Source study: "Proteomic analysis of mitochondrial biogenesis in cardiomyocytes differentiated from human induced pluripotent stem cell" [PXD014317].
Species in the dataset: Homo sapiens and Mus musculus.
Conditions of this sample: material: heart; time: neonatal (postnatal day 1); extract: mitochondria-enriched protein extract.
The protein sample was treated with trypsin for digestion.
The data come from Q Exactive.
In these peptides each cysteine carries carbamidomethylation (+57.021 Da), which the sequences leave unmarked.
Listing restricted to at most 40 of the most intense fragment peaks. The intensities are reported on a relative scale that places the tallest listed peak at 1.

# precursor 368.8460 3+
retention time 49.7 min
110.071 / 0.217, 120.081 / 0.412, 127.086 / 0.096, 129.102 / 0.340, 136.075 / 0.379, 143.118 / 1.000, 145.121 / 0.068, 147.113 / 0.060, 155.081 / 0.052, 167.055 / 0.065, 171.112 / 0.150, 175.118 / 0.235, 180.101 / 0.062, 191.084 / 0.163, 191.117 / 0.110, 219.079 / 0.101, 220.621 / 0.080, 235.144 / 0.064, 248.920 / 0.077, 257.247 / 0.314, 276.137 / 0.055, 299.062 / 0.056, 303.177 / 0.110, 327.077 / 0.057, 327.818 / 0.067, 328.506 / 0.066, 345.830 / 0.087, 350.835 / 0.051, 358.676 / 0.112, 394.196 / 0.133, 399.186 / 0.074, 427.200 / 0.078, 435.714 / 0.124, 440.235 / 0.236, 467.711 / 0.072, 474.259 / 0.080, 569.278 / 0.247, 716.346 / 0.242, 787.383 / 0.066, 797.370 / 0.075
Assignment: GLM[+15.9949]AFEHQR
Confidence in the match: confident
Theoretical neutral mass: 1103.5182 Da; Intensity explained: 61%; Backbone bonds with an ion: 7 of 8; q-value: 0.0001; Protein: Neutral alpha-glucosidase AB (Ganab, Q8BHN3); Protein positions: 174-182; Organism: Mus musculus; Residues the ladder does not order: G1-L2
Annotated peaks:
175.118,y1
303.177,y2
440.235,y3
220.621,y3(2+)
569.278,y4
716.346,y5
358.676,y5(2+)
787.383,y6
394.196,y6(2+)
467.711,y7(2+)
171.112,b2
276.137,y4-18(2+)
435.714,y7-64(2+)
143.118,a2
191.084,internal-M[+15.9949]A-28
219.079,internal-M[+15.9949]A
110.071,immonium H
120.081,immonium F